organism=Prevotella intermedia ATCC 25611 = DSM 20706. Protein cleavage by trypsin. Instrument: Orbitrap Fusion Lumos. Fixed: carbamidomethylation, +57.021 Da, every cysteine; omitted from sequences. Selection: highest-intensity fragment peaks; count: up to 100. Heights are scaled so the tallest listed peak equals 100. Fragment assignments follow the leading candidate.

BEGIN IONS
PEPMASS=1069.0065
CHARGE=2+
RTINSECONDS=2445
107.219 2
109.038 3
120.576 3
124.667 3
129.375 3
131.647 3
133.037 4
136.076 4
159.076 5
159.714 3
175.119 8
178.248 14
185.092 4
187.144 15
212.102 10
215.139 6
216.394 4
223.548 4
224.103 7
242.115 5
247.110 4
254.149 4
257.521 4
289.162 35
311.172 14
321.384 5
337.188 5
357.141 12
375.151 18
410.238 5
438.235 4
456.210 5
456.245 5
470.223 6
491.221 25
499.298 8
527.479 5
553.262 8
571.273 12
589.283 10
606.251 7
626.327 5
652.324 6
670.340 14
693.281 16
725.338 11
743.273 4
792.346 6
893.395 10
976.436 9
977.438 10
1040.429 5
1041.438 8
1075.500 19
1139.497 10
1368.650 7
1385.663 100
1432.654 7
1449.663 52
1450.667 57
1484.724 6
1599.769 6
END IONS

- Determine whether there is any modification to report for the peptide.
  Yes, the peptide bears oxidation on M12.

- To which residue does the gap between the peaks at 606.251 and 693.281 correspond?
  The spacing of 87.030 matches serine (S), whose residue mass is 87.032.

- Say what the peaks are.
  1385.663 y(13)-CH4SO, 1450.667 y(13) isotope, 1449.663 y(13), 289.162 y(2), 491.221 y(4), 1075.500 y(10)-CH4SO, 375.151 int(GTTD), 693.281 y(6), 187.144 a(2), 311.172 int(VPN), 670.340 b(7)-H2O, 571.273 b(6)-H2O, 725.338 y(13) 2+, 1139.497 y(10), 589.283 b(6), 893.395 y(8), 977.438 y(9)-CH4SO isotope, 976.436 y(9)-CH4SO, 175.119 y(1), 606.251 y(5), 215.139 b(2), 1484.724 y(14)-CH4SO, 1599.769 y(15)-CH4SO, 792.346 y(7), 456.245 b(5)-H2O, 1040.429 y(9), 410.238 int(VPNV), 254.149 b(3)-H2O

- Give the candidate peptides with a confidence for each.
  TLGTTDVPNVVM[Oxidation]TVSDSDNR [99%]

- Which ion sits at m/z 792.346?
  The identity of the m/z 792.346 peak is y(7): the last 7 residues (VSDSDNR), charge 1+.

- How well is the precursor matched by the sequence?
  With a calculated m/z of 1069.0075, the error comes to -0.9 ppm.